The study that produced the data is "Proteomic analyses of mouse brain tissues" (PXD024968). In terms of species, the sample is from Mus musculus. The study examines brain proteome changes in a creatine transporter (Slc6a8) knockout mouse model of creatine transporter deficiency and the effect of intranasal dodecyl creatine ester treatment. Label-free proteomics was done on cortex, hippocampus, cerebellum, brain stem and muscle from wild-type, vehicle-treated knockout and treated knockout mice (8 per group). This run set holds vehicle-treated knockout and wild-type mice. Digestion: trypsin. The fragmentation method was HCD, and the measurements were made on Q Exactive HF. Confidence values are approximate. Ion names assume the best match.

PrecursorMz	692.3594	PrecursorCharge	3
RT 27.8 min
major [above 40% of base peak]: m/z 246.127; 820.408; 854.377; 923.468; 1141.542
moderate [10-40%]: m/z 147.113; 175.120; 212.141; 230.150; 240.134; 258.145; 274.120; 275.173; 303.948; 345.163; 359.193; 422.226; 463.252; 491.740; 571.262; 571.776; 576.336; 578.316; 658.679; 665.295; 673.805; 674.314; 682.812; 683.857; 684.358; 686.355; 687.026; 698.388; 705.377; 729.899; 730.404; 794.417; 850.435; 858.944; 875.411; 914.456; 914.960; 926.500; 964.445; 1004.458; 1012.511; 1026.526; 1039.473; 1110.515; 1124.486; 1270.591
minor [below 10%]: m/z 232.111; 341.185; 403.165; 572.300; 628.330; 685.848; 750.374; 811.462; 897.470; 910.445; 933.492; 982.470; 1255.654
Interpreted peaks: 147.113 is y1 +K, 275.173 is y2 +Q, 463.252 is y4 +ST, 576.336 is y5 +L, 705.377 is y6 +E, 820.408 is y7 +N[Deamidated], 933.492 is y8 +I, 729.899 is y12^2, 794.417 is y13^2 +E, 858.944 is y14^2 +E, 923.468 is y15^2 +E, 658.679 is y16^3 +K, 230.150 is b2 +TK, 359.193 is b3 +E, 1255.654 is b10, 628.330 is b10^2, 685.848 is b11^2 +N[Deamidated], 750.374 is b12^2 +E, 850.435 is b14^2 +LS, 258.145 is y2-NH3, 914.456 is y15-H2O^2, 914.960 is y15-NH3^2, 212.141 is b2-H2O, 341.185 is b3-H2O, 686.355 is parent-H2O^3, 730.404 is y12^2 13C
Best hit: TKEEEQQRLIN[Deamidated]ELSTQK (confidence 0.99)
Calculated mass: 2074.0542 Da | Error: +1.0 ppm | Explained intensity: 43% | Source protein: Myosin-4 (Myh4, Q5SX39) | Organism: Mus musculus | Measured neutral mass: 2074.056 Da